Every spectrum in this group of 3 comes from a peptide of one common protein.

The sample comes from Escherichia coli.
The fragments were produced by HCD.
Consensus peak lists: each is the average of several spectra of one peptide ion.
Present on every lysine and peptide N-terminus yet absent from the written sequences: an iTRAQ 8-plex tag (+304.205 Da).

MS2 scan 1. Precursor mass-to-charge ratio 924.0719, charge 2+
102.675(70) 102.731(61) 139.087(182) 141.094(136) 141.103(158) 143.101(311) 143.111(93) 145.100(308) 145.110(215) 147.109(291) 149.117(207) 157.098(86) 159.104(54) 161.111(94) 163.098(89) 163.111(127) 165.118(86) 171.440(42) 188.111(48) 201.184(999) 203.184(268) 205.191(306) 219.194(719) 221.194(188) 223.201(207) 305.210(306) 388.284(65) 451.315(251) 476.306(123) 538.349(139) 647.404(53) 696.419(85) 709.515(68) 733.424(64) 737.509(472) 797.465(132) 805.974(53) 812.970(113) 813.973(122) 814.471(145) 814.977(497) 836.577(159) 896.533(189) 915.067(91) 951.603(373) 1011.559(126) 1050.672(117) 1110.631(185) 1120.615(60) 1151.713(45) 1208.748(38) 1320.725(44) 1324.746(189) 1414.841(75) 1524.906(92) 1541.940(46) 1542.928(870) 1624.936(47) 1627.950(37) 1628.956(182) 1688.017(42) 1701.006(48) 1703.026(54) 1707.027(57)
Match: KVDVTGTSK [99%]
What each peak is: {"451.315": "y1", "538.349": "y2", "696.419": "y4", "797.465": "y5", "896.533": "y6", "1011.559": "y7", "1110.631": "y8", "737.509": "b1", "836.577": "b2", "951.603": "b3", "1050.672": "b4", "1151.713": "b5", "1208.748": "b6", "709.515": "a1", "915.067": "precursor-H2O 2+", "305.210": "intact tag"}

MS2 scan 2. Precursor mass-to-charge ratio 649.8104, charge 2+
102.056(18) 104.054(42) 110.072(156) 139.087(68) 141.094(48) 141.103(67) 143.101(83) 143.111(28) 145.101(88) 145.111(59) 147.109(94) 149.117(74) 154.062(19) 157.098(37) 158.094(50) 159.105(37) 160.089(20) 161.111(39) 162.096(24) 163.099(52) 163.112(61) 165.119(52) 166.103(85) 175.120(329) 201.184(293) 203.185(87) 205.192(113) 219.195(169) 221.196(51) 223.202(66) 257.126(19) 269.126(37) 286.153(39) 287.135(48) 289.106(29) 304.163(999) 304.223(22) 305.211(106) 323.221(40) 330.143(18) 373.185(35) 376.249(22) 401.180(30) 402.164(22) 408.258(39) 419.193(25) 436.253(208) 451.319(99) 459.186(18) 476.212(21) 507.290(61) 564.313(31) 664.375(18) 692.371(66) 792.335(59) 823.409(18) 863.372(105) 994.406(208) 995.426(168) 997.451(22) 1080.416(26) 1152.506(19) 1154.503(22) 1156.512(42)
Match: MAGQMGN[Deamidated]ER [99%]
What each peak is: {"175.120": "y1", "304.163": "y2", "419.193": "y3", "476.212": "y4", "792.335": "y7", "863.372": "y8", "436.253": "b1", "507.290": "b2", "564.313": "b3", "692.371": "b4", "823.409": "b5", "158.094": "y1-NH3", "286.153": "y2-H2O", "287.135": "y2-NH3", "401.180": "y3-H2O", "402.164": "y3-NH3", "459.186": "y4-NH3", "408.258": "a1", "664.375": "a4", "257.126": "int AGQ", "102.056": "imm E", "104.054": "imm M", "305.211": "intact tag"}

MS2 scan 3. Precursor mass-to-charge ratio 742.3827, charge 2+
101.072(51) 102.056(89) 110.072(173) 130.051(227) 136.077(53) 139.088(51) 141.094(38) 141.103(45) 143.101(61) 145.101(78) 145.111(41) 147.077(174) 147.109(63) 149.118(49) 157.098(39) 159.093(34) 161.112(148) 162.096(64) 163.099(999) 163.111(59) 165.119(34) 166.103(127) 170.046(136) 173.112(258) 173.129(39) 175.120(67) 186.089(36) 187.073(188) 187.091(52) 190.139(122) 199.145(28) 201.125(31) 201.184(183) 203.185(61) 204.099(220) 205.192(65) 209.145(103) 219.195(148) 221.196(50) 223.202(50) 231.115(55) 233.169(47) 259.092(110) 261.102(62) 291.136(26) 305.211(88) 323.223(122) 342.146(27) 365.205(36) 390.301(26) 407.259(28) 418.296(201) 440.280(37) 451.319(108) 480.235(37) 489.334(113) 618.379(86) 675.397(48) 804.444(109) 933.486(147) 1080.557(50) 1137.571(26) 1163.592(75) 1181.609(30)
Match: LAEGEEFTVGQ [99%]
What each peak is: {"147.077": "y1", "204.099": "y2", "418.296": "b1", "489.334": "b2", "618.379": "b3", "675.397": "b4", "804.444": "b5", "933.486": "b6", "1080.557": "b7", "1181.609": "b8", "130.051": "y1-NH3", "186.089": "y2-H2O", "187.073": "y2-NH3", "1163.592": "b8-H2O", "390.301": "a1", "101.072": "imm Q", "102.056": "imm E", "305.211": "intact tag"}

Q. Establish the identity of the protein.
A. Large ribosomal subunit protein uL3 (rplC, P60438).

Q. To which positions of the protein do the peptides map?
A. LAEGEEFTVGQ (84-94), KVDVTGTSK (106-114), MAGQMGNER (161-169).

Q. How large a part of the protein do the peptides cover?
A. Of the 209 residues in the protein, the peptides cover 29, or 14%.